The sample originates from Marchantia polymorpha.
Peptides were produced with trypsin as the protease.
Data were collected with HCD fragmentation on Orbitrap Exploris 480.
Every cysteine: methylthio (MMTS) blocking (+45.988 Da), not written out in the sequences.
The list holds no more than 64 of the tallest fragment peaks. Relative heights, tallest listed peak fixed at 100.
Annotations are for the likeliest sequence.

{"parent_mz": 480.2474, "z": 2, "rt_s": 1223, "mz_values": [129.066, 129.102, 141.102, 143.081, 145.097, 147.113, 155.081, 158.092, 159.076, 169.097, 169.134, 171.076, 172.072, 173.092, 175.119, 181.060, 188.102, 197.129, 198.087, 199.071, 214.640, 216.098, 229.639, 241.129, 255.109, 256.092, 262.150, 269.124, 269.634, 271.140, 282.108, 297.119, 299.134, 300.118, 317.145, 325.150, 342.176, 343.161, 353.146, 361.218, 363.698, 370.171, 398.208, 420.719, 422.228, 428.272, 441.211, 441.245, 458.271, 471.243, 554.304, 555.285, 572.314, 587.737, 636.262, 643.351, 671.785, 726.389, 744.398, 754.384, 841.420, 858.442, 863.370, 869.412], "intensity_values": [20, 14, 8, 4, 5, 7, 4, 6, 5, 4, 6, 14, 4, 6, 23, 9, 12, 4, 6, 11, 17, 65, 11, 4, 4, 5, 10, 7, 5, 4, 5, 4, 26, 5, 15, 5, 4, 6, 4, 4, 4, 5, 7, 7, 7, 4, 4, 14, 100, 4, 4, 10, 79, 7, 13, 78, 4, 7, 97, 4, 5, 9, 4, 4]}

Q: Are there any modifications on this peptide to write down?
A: No, none to report.

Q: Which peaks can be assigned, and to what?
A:
175.119  y1 +R
262.150  y2 +S
361.218  y3 +V
458.271  y4 +P
229.639  y4^2+
572.314  y5 +N
643.351  y6 +A
744.398  y7 +T
858.442  y8 +N
216.098  b2 +TN
317.145  b3 +T
158.092  y1-NH3
441.245  y4-NH3
554.304  y5-H2O
555.285  y5-NH3
726.389  y7-H2O
363.698  y7-H2O^2+
841.420  y8-NH3
420.719  y8-H2O^2+
198.087  b2-H2O
199.071  b2-NH3
299.134  b3-H2O
300.118  b3-NH3
370.171  b4-H2O
188.102  a2
471.243  precursor-H2O^2+
145.097  internal TA-CO
155.081  internal TA-H2O
169.134  internal PV-CO
173.092  internal TA
197.129  internal PV

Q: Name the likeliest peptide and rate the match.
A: TNTANPVSR [near certain]

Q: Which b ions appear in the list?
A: b2 and b3.

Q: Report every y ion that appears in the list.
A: y1, y2, y3, y4, y5, y6, y7 and y8.